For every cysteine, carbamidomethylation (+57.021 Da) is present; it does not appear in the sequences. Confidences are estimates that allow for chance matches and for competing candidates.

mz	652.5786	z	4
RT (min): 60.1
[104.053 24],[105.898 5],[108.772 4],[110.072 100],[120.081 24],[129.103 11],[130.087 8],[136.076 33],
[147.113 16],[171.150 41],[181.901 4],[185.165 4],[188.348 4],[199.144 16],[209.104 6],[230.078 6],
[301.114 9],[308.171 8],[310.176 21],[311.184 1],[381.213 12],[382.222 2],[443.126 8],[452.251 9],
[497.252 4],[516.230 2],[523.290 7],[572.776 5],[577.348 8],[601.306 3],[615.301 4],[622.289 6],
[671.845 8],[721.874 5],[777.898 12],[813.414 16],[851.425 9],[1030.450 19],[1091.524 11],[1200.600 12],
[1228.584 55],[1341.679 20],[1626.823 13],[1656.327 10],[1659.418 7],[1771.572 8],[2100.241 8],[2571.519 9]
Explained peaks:
| m/z | ion |
|---|---|
| 147.113 | y1 |
| 310.176 | y2 |
| 381.213 | y3 |
| 452.251 | y4 |
| 523.290 | y5 |
| 851.425 | y8 |
| 199.144 | b2 |
| 577.348 | b6 |
| 1091.524 | b11 |
| 1228.584 | b12 |
| 1341.679 | b13 |
| 777.898 | b15++ |
| 813.414 | b16++ |
| 129.103 | y1-H2O |
| 130.087 | y1-NH3 |
| 171.150 | a2 |
| 1200.600 | a12 |
| 209.104 | int. HA |
| 230.078 | int. DN |
| 301.114 | int. DNA |
| 308.171 | int. IGH |
| 104.053 | imm(M) |
| 110.072 | imm(H) |
| 136.076 | imm(Y) |
Assignment: VVIGHACGEPAHLVNAMVDNAAAYK
Estimated confidence: 0.99
Molecular formula: C113H179N33O34S2; Explained intensity: 74%; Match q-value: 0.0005; Measured neutral mass: 2606.285 Da; Residues whose order the peaks leave open: I3-A6, C7-A11, V14-N15, V18-N20

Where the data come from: Experimental condition: material: cell pellet. Proteolysis: trypsin. Data acquired on Q Exactive.